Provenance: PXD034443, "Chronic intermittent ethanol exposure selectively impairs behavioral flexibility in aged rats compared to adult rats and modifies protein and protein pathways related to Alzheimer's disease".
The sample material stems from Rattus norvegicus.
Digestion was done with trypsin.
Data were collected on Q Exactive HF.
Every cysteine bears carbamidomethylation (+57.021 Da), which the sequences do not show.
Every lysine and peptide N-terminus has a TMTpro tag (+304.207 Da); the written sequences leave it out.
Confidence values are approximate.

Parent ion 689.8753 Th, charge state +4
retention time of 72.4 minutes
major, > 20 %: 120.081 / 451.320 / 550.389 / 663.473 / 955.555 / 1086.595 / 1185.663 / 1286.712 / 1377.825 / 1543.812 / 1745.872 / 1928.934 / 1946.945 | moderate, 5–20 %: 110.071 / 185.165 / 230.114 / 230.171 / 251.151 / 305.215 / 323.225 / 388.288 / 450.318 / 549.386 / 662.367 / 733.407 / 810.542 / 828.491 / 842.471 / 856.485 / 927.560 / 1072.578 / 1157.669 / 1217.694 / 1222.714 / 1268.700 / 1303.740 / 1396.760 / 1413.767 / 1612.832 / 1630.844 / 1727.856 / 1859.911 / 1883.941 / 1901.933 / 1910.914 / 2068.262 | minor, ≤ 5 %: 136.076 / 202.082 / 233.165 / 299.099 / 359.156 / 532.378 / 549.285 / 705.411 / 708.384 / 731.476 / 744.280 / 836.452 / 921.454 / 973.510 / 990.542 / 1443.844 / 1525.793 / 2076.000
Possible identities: {"LHDSVVMVTQESDNSFLVK": "almost certain, 99%"}
Elemental formula: C109[13C]14H200N26[15N]4O38S | Calculated mass: 2755.4712 Da | Share of listed intensity explained: 77% | Bonds covered: 13 of 18 | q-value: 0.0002 | Measured neutral mass: 2755.472 Da | Order not shown by the fragments: L1-V5, Q10-E11
Identified fragments: y(1)+ (451.320), y(2)+ (550.389), immonium F (120.081), b(8)+ (1185.663), b(7)+ (1086.595), b(6)+ (955.555), y(3)+ (663.473), b(11)+ (1543.812), b(15)-H2O+ (1928.934), b(9)+ (1286.712), b(15)+ (1946.945), b(13)+ (1745.872), b(9)-H2O+ (1268.700), b(5)+ (856.485), b(10)-H2O+ (1396.760), immonium H (110.071), b(14)+ (1859.911), b(12)+ (1630.844), a(6)+ (927.560), whole tag (305.215), y(4)+ (810.542), a(8)+ (1157.669), int(TQ) (230.114), a(5)+ (828.491), b(13)-H2O+ (1727.856), b(12)-H2O+ (1612.832), y(2)-H2O+ (532.378), int(NS) (202.082), b(16)-H2O+ (2076.000), b(14)-H2O++ (921.454), b(11)-H2O+ (1525.793), int(TQE) (359.156)